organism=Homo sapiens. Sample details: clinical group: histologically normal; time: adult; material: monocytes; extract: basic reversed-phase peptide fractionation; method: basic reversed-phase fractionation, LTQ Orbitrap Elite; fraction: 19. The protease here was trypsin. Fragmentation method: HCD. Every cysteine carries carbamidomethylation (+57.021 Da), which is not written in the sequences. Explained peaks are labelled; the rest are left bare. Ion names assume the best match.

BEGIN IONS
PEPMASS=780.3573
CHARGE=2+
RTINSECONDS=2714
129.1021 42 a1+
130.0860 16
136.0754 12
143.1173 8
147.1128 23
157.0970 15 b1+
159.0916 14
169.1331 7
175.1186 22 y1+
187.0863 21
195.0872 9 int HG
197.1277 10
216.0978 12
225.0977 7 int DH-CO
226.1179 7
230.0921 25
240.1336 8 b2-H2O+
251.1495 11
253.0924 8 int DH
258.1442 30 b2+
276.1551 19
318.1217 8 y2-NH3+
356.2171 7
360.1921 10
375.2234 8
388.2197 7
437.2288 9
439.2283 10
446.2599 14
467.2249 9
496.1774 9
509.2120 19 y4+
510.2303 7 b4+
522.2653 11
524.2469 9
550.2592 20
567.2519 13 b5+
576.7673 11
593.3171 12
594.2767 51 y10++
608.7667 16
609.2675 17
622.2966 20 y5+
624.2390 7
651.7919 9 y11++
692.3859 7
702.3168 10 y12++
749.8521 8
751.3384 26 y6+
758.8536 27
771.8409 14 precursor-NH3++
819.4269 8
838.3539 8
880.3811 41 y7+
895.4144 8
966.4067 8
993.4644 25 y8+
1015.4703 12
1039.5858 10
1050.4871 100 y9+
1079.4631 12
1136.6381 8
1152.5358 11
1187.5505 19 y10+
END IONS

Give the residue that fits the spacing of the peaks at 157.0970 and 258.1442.
The distance between the peaks is 101.0472, which fits the residue mass of threonine (T), 101.0477.

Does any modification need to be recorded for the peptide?
Yes, it has carbamylation on the N-terminus.

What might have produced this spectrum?
[+43.0058]-LTDHGLEEISSCR
How sure: 0.99

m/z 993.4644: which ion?
The peak at m/z 993.4644 is the ion y8+, which here means the last 8 residues (LEEISSCR), charge 1+.

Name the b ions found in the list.
b1, b2, b4 and b5.